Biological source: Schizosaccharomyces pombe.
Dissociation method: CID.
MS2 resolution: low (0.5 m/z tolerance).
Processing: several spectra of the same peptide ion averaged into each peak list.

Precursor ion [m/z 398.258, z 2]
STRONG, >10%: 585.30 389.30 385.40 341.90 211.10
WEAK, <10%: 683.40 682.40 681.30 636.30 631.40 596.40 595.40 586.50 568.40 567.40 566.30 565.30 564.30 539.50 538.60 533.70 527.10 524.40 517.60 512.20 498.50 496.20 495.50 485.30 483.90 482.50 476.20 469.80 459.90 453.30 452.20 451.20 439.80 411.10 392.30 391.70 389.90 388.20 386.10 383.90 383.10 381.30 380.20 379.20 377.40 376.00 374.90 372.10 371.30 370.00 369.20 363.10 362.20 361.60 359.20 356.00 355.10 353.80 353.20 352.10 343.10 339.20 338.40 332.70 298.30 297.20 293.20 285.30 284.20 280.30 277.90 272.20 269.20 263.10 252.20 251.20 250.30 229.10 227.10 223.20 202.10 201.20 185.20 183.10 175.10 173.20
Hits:
1. IPSLIPR [near certain, 99%]
Modifications: none; Molecular formula: C37H66N10O9; Share of listed intensity explained: 48%; Cleavages seen: 5 of 6; Protein: Transcription initiation factor TFIID subunit 2 (taf2, P87121); Protein positions: 1103-1109; Order not fixed by the main ion series: P6-R7
Identified fragments:
183.10	a2
211.10	b2
272.20	y2
298.30	b3
341.90	y6++
385.40	y3
389.30	precursor-H2O++
567.40	y5-H2O
585.30	y5
682.40	y6
683.40	y6 isotope